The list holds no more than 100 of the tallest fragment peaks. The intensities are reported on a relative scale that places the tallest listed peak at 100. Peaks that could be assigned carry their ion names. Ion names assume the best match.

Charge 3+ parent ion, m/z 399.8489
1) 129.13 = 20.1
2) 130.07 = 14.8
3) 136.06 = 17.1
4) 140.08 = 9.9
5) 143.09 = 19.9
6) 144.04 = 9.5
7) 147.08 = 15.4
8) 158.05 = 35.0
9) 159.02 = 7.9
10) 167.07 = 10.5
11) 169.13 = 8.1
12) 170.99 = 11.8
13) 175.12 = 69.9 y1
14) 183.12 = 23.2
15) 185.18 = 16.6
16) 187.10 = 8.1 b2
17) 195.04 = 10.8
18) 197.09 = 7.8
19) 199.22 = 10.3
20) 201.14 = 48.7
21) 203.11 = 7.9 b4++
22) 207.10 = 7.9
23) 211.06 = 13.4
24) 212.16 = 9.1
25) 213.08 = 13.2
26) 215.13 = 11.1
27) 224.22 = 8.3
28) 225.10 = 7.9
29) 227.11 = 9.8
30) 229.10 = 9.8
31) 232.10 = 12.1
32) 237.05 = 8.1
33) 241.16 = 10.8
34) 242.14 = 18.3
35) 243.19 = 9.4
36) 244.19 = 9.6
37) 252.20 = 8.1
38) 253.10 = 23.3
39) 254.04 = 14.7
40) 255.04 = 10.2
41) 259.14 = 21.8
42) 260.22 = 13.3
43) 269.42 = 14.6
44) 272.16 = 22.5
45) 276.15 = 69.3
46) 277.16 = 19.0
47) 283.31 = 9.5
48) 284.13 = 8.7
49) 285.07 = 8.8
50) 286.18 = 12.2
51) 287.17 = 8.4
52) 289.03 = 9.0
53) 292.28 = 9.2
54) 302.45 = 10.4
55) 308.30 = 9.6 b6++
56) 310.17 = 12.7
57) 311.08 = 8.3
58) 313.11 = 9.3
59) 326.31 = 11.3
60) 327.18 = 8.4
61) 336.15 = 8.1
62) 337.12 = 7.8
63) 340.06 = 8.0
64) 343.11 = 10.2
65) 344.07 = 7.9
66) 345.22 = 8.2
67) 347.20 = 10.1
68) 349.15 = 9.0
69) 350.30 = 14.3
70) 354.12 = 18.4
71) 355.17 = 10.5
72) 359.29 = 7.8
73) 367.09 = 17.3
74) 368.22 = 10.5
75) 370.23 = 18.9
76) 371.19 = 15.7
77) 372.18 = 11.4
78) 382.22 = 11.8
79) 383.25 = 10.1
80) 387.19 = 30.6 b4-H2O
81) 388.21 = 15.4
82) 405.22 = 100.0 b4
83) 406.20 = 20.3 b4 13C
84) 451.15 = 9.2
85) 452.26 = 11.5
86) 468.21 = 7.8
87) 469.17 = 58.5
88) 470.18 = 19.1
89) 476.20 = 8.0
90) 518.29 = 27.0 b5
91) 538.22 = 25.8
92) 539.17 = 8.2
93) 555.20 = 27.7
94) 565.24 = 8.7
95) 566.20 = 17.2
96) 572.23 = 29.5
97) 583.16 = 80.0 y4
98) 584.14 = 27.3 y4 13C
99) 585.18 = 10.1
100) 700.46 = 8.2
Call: VSDCIPLS[Phospho]QR [high]
Calculated monoisotopic mass: 1196.5261 Da
Error: -1.0 ppm
Explained intensity: 23%
Bond coverage: 5 of 9
Species: Mus musculus

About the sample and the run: The sample comes from Mus musculus. Instrument of acquisition: Orbitrap Fusion Lumos. Fragment tolerance: 0.5 m/z.